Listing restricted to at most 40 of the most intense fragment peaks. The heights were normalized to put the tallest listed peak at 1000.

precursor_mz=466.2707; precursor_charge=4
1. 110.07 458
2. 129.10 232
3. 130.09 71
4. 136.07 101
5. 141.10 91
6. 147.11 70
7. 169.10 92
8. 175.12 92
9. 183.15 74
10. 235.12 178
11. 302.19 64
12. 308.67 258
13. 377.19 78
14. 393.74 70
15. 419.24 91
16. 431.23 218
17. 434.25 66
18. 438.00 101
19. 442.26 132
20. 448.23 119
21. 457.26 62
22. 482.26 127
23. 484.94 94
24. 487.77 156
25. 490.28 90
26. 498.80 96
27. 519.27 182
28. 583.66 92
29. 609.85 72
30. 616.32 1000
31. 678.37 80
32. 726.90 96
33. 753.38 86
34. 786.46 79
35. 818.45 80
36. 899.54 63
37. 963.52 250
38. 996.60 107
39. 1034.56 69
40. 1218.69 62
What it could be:
#1 LPAKPHALAPLHPAIC(cam)R 99%
Taxon: Toxoplasma gondii; Residues whose order the peaks leave open: P2-K4, A7-L8, I15-C16
Ion assignments:
* 616.32 = y5
* 110.07 = imm(H)
* 308.67 = y5^2+
* 963.52 = y8
* 519.27 = y4
* 235.12 = int PH
* 482.26 = y8^2+
* 448.23 = y3
* 996.60 = b10
* 438.00 = y16^4+
* 726.90 = y13^2+
* 498.80 = b10^2+
* 484.94 = y13^3+
* 583.66 = y16^3+
* 175.12 = y1
* 169.10 = int PA
* 419.24 = int PHAL
* 141.10 = int PA-CO
* 490.28 = int PHALA
* 753.38 = y6
* 678.37 = y12^2+
* 377.19 = y6^2+
* 183.15 = a2
* 609.85 = y11^2+
* 1034.56 = y9
* 434.25 = int AKPH
* 899.54 = b9
* 1218.69 = y11

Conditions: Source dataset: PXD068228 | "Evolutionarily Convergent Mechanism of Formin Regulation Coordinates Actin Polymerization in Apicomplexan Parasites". Biological source: Toxoplasma gondii ME49. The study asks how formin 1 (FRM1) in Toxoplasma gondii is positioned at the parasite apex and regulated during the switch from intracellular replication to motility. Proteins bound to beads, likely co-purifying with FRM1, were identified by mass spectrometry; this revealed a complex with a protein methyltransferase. Recorded for this sample: strain: ME49; extract: in-gel tryptic digest. The protease here was trypsin. The mass spectrometer used for acquisition was Orbitrap Eclipse.